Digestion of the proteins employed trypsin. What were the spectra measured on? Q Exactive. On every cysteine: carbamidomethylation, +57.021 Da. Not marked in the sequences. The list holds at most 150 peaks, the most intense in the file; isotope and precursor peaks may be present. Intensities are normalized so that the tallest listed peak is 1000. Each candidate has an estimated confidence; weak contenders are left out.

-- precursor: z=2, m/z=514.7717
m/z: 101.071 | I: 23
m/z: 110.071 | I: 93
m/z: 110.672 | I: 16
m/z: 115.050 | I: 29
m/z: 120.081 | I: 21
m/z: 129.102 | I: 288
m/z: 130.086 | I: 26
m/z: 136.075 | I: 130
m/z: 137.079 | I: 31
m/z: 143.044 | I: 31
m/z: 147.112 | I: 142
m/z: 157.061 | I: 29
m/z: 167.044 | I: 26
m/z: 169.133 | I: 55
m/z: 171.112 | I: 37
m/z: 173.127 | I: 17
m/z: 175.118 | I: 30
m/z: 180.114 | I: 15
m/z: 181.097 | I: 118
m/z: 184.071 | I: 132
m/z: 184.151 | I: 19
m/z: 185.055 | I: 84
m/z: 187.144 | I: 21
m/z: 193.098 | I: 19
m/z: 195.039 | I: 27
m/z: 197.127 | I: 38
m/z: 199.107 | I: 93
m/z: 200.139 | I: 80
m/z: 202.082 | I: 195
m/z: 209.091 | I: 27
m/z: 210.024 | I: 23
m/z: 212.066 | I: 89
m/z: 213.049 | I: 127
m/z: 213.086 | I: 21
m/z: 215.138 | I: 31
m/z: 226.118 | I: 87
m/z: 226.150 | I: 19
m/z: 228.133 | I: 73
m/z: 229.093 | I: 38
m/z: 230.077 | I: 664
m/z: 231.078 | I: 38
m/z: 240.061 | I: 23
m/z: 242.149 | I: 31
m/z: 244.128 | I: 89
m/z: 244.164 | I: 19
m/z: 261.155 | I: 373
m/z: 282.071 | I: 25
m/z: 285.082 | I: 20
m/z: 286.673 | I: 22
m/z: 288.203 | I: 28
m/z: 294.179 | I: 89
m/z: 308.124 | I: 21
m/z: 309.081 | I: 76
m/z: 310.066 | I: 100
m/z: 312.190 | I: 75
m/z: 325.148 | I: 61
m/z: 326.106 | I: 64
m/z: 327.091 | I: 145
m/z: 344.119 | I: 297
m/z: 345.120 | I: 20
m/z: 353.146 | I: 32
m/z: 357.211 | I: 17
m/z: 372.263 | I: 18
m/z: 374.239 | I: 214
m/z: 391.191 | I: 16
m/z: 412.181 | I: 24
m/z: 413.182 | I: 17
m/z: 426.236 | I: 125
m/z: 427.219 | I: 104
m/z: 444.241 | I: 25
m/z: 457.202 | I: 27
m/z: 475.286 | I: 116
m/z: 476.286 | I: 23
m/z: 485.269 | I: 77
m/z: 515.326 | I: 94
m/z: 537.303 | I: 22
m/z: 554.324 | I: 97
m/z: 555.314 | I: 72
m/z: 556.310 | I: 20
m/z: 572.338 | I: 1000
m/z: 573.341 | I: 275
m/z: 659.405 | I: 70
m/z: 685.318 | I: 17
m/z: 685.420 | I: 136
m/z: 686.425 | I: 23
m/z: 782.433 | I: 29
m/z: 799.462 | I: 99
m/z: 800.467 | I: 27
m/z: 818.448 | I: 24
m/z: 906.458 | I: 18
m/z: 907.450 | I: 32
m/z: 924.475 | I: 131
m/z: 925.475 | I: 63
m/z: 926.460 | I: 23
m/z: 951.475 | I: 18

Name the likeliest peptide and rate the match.
NDNLPTLNK (confident, 99%)

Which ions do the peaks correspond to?
129.102 = y1-H2O, 130.086 = y1-NH3, 147.112 = y1, 171.112 = internal PT-CO, 181.097 = internal PT-H2O, 187.144 = internal TL-CO, 197.127 = internal TL-H2O, 199.107 = internal PT, 200.139 = internal NL-CO, 202.082 = a2, 212.066 = b2-H2O, 213.049 = b2-NH3, 215.138 = internal TL, 228.133 = internal NL, 230.077 = b2, 231.078 = b2 M+1, 244.128 = y2-NH3, 261.155 = y2, 286.673 = y5++, 294.179 = internal LPT-H2O, 312.190 = internal LPT, 326.106 = b3-H2O, 327.091 = b3-NH3, 344.119 = b3, 345.120 = b3 M+1, 357.211 = y3-NH3, 374.239 = y3, 426.236 = internal NLPT, 457.202 = b4, 475.286 = y4, 476.286 = y4 M+1, 554.324 = y5-H2O, 555.314 = y5-NH3, 572.338 = y5, 573.341 = y5 M+1, 685.420 = y6, 686.425 = y6 M+1, 782.433 = y7-NH3, 799.462 = y7, 800.467 = y7 M+1

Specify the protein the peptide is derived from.
Inter-alpha-trypsin inhibitor heavy chain (R4WRN1), residues 268 to 276.

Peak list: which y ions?
y1, y2, y3, y4, y5, y6 and y7.

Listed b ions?
b2, b3 and b4.

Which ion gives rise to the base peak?
What appears at m/z 572.338 is y5, namely the last 5 residues (PTLNK), charge 1+.